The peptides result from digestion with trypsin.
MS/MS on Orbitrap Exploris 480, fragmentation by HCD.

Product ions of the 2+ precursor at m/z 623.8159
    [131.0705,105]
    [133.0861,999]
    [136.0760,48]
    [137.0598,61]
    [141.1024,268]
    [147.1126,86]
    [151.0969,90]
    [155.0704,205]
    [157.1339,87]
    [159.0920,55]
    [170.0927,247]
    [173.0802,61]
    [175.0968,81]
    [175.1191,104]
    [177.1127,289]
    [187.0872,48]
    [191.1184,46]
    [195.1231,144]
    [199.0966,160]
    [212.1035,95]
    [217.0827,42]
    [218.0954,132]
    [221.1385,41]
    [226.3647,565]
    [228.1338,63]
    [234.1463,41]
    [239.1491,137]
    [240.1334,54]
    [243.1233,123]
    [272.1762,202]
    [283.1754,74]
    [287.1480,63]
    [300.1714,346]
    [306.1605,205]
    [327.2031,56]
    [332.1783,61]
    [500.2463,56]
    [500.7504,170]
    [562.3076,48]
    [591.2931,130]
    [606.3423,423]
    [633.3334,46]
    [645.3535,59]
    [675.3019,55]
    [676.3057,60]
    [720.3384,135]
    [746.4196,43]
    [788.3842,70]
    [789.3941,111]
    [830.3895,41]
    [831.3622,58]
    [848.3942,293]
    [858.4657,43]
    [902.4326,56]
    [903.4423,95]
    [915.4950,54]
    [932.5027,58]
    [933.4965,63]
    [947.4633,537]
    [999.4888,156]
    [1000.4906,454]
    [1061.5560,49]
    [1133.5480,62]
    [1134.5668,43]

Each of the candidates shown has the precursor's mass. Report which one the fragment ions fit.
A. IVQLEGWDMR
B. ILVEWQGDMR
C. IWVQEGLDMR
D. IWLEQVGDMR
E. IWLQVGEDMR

Option C: IWVQEGLDMR.

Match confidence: 99%
Annotated peaks:
- 159.0920: W immonium
- 175.1191: y1
- 272.1762: a2
- 287.1480: y5-H2O^2
- 300.1714: b2
- 306.1605: y2
- 591.2931: y5
- 720.3384: y6
- 830.3895: y7-H2O
- 831.3622: y7-NH3
- 848.3942: y7
- 947.4633: y8
- 1133.5480: y9